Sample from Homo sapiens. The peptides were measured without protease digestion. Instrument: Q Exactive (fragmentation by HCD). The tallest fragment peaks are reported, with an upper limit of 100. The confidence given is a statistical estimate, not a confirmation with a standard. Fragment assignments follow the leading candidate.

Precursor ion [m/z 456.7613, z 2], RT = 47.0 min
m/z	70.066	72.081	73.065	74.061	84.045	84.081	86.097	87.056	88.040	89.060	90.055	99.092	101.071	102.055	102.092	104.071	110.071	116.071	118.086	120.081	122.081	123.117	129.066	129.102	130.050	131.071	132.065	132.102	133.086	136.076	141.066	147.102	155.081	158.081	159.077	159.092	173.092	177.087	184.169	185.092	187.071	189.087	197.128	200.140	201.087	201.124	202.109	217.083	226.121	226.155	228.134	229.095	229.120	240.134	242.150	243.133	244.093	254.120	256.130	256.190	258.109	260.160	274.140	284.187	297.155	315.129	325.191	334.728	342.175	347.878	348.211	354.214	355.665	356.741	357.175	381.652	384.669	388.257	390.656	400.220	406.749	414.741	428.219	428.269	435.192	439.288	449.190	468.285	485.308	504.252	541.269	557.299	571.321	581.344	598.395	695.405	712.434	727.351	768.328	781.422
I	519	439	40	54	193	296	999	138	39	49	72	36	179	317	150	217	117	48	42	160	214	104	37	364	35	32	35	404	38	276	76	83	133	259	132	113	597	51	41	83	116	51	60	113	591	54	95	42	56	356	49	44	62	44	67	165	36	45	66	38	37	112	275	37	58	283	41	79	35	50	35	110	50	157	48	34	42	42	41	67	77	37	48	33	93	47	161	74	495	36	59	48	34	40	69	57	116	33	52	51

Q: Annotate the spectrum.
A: 86.097 -> Imm-L/I, 173.092 -> a2, 201.087 -> b2, 70.066 -> Imm-P, 485.308 -> y4, 132.102 -> y1, 102.055 -> Imm-E, 84.081 -> Imm-K-NH3, 315.129 -> b3, 84.045 -> Imm-E-H2O, 101.071 -> Imm-Q, 243.133 -> y2-NH3, 87.056 -> Imm-N, 712.434 -> y6, 260.160 -> y2, 354.214 -> internal PKQ, 468.285 -> y4-NH3, 598.395 -> y5, 400.220 -> a4, 242.150 -> y2-H2O, 695.405 -> y6-NH3, 781.422 -> b7, 357.175 -> internal ENL, 428.219 -> b4, 388.257 -> y3, 348.211 -> y6-NH3 2+

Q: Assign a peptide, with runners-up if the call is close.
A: AENLPKQL 99%

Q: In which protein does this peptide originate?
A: Zinc finger RNA-binding protein (ZFR, Q96KR1), residues 825 to 832.